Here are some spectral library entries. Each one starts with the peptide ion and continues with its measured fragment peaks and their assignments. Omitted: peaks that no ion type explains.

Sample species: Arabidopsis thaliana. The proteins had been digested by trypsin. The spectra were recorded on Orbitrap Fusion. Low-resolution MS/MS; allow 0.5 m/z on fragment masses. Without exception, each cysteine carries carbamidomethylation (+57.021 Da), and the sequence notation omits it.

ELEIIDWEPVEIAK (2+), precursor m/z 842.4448
354.0 16 b3-H2O
372.3 12 b3
467.2 16 b4-H2O
485.3 18 b4
534.9 13 y9-H2O++
598.3 24 b5
656.4 61 y6
785.4 100 y7
899.4 24 b7
971.6 76 y8
972.5 43 y8 M+1
1028.5 30 b8
1086.5 93 y9
1087.6 56 y9 M+1
1199.6 67 y10
1200.5 15 y10 M+1
1353.6 13 b11
Confidence: 0.99

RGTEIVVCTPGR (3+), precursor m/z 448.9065
165.1 8 y3++
328.6 43 b6++
329.1 24 y3
345.1 46 y6++
378.2 100 b7++
413.3 57 y4-NH3
430.2 41 y4
508.7 11 b9++
557.3 31 b5 or b10++
572.3 12 y5-H2O
590.3 59 y5
591.4 8 y5 M+1
656.4 64 b6
657.3 17 b6 M+1
689.3 24 y6
755.4 14 b7
Confidence: 0.99

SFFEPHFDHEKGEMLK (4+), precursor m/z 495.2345
207.1 100 a2
217.1 5 b2-H2O
235.2 24 b2
353.3 6 y6++
382.2 7 b3
391.3 8 y3
457.7 33 y11+++
490.0 43 y12+++
543.9 10 y9++
577.4 11 y5
617.2 9 y10++
685.9 16 y11++
687.4 11 y6-H2O
734.7 43 y12++
798.8 7 y13++
1233.7 11 y10
Confidence: 0.99

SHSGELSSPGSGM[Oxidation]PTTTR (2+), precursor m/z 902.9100
294.1 5 b3-H2O
480.1 5 b5-H2O
498.2 12 b5
499.3 3 b5 M+1
575.3 33 y5
576.3 11 y5 M+1
593.2 11 b6-H2O
611.3 28 b6
612.2 6 b6 M+1
680.3 11 b7-H2O
698.4 14 b7
767.3 32 b8-H2O
785.4 41 b8
866.6 20 y8
1020.5 100 y10
1021.5 42 y10 M+1
1026.4 3 b11
1083.4 4 b12
1089.4 4 y11-H2O
1107.5 36 y11
1108.5 13 y11 M+1
1194.6 36 y12
1195.6 15 y12 M+1
1230.5 19 b13
1307.7 11 y13
1493.8 17 y15
1494.6 7 y15 M+1
1580.7 9 y16
Confidence: 0.99

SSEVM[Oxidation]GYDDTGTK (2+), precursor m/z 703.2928
286.1 12 b3-H2O
304.1 15 b3
385.2 9 b4-H2O
403.1 20 b4
406.3 25 y4
532.2 19 b5-H2O
550.2 20 b5
616.3 22 y11++
636.3 61 y6
694.3 61 prec-H2O++
770.3 12 b7
799.4 18 y7
800.3 8 y7 M+1
856.4 100 y8
857.4 42 y8 M+1
1000.4 15 b9
1001.6 5 b9 M+1
1003.4 95 y9
1004.4 60 y9 M+1
1084.5 4 y10-H2O
1101.6 5 b10
1102.5 30 y10
1103.4 13 y10 M+1
1259.4 9 b12
Confidence: 0.99